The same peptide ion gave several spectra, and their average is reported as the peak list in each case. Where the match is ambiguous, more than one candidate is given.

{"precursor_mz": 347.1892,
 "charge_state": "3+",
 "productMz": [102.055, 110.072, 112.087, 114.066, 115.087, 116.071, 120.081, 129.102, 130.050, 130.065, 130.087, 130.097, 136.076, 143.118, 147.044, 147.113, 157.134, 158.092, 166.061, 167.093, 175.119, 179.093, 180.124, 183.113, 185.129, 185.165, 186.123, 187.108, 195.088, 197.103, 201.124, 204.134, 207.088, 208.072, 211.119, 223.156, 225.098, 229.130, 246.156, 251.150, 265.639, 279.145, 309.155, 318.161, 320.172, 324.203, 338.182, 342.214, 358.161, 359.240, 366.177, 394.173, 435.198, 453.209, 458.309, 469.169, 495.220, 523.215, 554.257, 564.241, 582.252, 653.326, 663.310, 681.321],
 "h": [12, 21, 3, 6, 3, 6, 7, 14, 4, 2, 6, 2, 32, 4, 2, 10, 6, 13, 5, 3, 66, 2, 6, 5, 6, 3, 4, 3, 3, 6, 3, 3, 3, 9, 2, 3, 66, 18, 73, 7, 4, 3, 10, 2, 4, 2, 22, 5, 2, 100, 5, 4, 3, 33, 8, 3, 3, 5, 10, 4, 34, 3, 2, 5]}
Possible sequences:
1. SHLDEVIAR	near certain, 99%
Modified residues: none; Chemical formula: C44H74N14O15; Calculated mass: 1038.5458 Da; Intensity explained: 76%; Taxon: Escherichia coli; Order not fixed by the main ion series: S1-H2
Peaks accounted for:
m/z 102.06: immonium E
m/z 110.07: immonium H
m/z 112.09: immonium R-17
m/z 157.13: int. IA-28
m/z 158.09: y1-17
m/z 175.12: y1
m/z 180.12: y3^2
m/z 185.13: int. IA
m/z 197.10: a2
m/z 207.09: b2-18
m/z 223.16: int. HL-28
m/z 225.10: b2
m/z 229.13: y2-17
m/z 246.16: y2
m/z 251.15: int. HL
m/z 320.17: b3-18
m/z 338.18: b3
m/z 342.21: y3-17
m/z 358.16: int. LDE
m/z 359.24: y3
m/z 366.18: int. HLD
m/z 435.20: b4-18
m/z 453.21: b4
m/z 458.31: y4
m/z 495.22: int. HLDE
m/z 554.26: a5
m/z 564.24: b5-18
m/z 582.25: b5
m/z 653.33: a6
m/z 663.31: b6-18
m/z 681.32: b6

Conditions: The sample is from Escherichia coli. Fragment ions were generated by HCD.